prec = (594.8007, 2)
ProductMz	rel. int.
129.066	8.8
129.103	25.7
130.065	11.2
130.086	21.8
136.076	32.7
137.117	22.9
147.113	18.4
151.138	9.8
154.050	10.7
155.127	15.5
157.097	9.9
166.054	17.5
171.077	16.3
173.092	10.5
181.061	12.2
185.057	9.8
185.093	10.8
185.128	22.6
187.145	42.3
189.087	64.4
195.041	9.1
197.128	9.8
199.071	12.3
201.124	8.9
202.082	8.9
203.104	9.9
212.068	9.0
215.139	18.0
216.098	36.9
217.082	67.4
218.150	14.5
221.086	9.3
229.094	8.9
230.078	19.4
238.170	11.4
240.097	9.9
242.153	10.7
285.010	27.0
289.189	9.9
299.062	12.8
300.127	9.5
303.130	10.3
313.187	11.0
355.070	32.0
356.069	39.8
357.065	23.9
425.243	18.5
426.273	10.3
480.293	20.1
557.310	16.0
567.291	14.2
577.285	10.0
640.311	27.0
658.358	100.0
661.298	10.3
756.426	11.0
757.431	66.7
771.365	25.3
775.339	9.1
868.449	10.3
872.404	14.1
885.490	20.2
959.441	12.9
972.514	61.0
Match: SESQVTMLQR[+10.0083]
Reliability: firm
Not ruled out: -
Modified residues: a heavy SILAC label on R10
Molecular formula: C41[13C]6H83N11[15N]4O18S
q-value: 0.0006
Protein's organism: Homo sapiens
Neutral mass: 1187.587 Da
Stretches of unproven order: S1-E2
Marked peaks:
ion	m/z
y1	185.13
a2	189.09
b2-18	199.07
b2	217.08
y2	313.19
y3	426.27
y4	557.31
y5	658.36
y6	757.43
y7-17	868.45
y7	885.49
y8	972.51

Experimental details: Taxon: Homo sapiens. Sample details: strain: HAP1; material: cells; dose: 5 µM; time: 4 hours; extract: diGly (ubiquitin remnant) peptide enrichment. The protein sample was treated with trypsin for digestion. How were the spectra acquired? On Q Exactive Plus, using HCD.